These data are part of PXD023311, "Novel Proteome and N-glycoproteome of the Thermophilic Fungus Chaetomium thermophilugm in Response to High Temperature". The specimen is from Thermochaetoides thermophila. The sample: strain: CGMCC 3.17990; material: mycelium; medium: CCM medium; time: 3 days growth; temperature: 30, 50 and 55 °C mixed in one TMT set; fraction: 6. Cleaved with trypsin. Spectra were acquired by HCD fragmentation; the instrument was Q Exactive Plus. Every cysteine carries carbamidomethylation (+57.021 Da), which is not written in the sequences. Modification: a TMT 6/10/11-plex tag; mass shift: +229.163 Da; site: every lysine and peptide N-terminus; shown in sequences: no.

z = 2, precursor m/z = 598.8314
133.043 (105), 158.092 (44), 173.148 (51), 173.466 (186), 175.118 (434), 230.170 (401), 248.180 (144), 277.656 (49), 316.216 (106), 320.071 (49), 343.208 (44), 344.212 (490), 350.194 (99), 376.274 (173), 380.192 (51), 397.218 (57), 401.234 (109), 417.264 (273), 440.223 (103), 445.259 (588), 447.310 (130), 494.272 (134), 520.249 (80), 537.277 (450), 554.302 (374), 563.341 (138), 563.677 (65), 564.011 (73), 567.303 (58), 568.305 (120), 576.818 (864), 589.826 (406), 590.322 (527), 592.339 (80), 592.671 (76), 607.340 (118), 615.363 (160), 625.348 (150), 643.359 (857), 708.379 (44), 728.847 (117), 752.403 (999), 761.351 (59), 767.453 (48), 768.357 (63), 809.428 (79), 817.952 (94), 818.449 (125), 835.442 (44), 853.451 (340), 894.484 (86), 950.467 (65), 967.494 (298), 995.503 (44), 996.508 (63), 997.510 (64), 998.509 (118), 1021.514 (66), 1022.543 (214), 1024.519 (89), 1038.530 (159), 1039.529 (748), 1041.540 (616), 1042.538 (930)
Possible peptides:
1. NTPTPPGQR (98%)
PTMs: only the fixed ones; Molecular formula: C48[13C]4H86N15[15N]O16; Theoretical neutral mass: 1195.6512 Da; Error: -2.5 ppm; Backbone bonds with an ion: 5 of 8; Protein: GTPase-activating protein (GAP)-like protein (CTHT_0073150, G0SHS0); Protein positions: 1396-1404
Annotated peaks:
m/z 175.118: y1
m/z 554.302: y5
m/z 277.656: y5^2
m/z 752.403: y7
m/z 853.451: y8
m/z 344.212: b1
m/z 445.259: b2
m/z 643.359: b4
m/z 894.484: b7
m/z 1022.543: b8
m/z 158.092: y1-17
m/z 440.223: y4-17
m/z 537.277: y5-17
m/z 835.442: y8-18
m/z 625.348: b4-18
m/z 316.216: a1
m/z 417.264: a2
m/z 615.363: a4
m/z 589.826: precursor-18^2
m/z 590.322: precursor-17^2
m/z 380.192: internal PPGQ
m/z 230.170: whole tag